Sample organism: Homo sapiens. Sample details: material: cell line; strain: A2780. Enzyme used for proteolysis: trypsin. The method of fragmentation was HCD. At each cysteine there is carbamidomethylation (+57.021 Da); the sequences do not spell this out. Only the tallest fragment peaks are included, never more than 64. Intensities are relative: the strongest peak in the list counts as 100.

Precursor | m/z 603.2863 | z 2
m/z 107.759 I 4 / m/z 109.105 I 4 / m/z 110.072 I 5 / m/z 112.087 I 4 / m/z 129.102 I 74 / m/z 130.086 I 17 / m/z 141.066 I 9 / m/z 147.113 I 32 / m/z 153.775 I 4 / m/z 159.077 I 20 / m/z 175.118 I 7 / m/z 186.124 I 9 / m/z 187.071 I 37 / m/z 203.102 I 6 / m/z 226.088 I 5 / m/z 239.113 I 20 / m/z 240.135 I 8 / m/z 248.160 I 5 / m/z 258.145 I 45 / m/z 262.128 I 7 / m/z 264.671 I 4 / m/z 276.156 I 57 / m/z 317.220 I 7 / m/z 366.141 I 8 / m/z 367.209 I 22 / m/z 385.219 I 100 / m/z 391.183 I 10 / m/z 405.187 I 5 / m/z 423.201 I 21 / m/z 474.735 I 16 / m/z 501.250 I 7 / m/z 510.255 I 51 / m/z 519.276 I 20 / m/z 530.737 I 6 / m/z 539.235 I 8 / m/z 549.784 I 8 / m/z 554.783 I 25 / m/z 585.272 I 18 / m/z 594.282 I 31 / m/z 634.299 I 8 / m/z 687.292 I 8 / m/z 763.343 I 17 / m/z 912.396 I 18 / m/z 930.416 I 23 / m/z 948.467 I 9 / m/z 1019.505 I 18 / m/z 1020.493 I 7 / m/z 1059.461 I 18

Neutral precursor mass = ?
With 1.00728 as the proton mass, (m/z − 1.00728) × 2 = 1204.558 Da.

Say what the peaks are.
129.102	y1-H2O+
130.086	y1-NH3+
147.113	y1+
159.077	a2+
186.124	int. GK
187.071	b2+
258.145	y2-H2O+
276.156	y2+
391.183	y3+
474.735	y8++
501.250	y9-H2O++
510.255	y9++
519.276	y4+
594.282	precursor-H2O++
634.299	y5+
687.292	b7+
763.343	y6+
912.396	b9-H2O+
930.416	b9+
948.467	y8+
1019.505	y9+
1059.461	b10+

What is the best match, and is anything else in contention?
* GEAGKEDKDEK: 99%

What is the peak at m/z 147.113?
m/z 147.113 is y1+: the last residue (K), charge 1+.